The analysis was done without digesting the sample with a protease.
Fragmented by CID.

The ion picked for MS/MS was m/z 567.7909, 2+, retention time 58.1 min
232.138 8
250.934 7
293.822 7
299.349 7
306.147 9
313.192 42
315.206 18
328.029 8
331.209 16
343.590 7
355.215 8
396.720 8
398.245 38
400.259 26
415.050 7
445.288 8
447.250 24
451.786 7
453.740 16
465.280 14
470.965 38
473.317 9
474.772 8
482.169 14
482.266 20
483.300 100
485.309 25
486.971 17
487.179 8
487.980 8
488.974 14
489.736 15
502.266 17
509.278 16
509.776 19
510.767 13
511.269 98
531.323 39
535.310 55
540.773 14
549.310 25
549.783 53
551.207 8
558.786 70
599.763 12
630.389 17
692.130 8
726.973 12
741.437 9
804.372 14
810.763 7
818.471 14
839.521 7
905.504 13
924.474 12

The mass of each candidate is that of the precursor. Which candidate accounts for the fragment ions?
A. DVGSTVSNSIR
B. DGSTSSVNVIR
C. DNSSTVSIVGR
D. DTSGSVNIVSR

C, DNSSTVSIVGR. Matched b and y ions: 0 for A, 0 for B, 7 for C and 0 for D.

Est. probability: 99%
Annotated peaks: y2 = 232.138, y3 = 331.209, b5-H2O = 487.179, y5 = 531.323, precursor-H2O(2+) = 558.786, y6 = 630.389, b8 = 804.372, y8 = 818.471, y9 = 905.504